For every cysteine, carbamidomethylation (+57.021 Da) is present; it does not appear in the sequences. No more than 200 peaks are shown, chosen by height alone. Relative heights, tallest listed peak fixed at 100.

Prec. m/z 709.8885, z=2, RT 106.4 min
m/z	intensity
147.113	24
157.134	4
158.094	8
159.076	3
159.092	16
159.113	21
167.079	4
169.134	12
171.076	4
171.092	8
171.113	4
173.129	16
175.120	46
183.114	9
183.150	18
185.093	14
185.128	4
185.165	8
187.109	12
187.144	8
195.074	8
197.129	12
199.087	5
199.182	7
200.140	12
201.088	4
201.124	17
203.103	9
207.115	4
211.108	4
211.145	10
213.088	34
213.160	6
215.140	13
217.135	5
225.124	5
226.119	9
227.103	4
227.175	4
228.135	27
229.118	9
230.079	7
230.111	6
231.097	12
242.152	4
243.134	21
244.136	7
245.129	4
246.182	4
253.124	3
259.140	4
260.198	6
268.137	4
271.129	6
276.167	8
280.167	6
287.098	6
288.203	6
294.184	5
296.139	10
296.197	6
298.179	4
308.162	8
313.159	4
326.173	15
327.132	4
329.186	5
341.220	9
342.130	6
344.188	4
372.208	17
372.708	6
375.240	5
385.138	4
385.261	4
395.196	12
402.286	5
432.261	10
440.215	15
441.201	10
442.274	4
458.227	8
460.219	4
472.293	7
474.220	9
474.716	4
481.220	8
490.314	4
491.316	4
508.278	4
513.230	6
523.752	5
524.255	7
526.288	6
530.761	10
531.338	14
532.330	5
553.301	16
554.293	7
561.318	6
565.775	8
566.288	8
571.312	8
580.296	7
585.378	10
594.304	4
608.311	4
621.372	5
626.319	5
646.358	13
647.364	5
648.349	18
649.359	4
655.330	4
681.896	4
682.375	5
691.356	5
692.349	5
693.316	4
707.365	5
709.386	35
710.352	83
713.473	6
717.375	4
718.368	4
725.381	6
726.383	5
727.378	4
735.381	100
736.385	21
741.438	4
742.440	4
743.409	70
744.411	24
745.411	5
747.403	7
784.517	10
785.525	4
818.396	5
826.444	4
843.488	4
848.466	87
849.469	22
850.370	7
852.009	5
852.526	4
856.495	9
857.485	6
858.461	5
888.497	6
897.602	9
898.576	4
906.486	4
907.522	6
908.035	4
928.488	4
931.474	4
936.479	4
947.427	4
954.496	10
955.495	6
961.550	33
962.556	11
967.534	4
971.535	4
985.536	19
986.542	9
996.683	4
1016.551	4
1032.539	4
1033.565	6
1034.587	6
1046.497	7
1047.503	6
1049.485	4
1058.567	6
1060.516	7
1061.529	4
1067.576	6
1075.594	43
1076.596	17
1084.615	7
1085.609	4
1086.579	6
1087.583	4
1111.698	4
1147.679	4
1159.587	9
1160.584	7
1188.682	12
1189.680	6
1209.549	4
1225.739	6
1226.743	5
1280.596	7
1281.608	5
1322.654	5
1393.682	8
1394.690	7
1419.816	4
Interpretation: ETLNLISSWVTR (99%)
PTMs: none | Elemental formula: C63H103N17O20 | Mass error: +4.2 ppm | Matched intensity: 32% | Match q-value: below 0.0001 | From protein: Exportin-1 (A0A8R1WJ60) | Species: Bombyx mori | Precursor neutral mass: 1417.762 Da
Interpreted peaks: y1 +R 175.120, y2 +T 276.167, y3 +V 375.240, y4 +W 561.318, y5 +S 648.349, y6 +S 735.381, y7 +I 848.466, y8 +L 961.550, y9 +N 1075.594, y10 +L 1188.682, b2 +ET 231.097, b3 +L 344.188, b4 +N 458.227, b5 +L 571.312, b8 +ISS 858.461, y1-NH3 158.094, y2-NH3 259.140, y6-H2O 717.375, y9-NH3 1058.567, b2-H2O 213.088, b3-H2O 326.173, b4-H2O 440.215, b4-NH3 441.201, b5-H2O 553.301, a2 203.103, internal TLN 329.186, internal LNL 341.220, internal SSWV 460.219, Imm-W 159.092, y6 isotope 736.385, y7 isotope 849.469, y8 isotope 962.556, y9 isotope 1076.596, y10 isotope 1189.680

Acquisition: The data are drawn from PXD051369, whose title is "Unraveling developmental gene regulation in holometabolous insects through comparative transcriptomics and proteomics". The specimen is from Bombyx mori. Conditions of this sample: material: whole animal; time: pupa, day 3 post-pupation; stage: pupa. Proteins were proteolysed with trypsin. MS2 spectra: HCD, acquired on Orbitrap Exploris 480.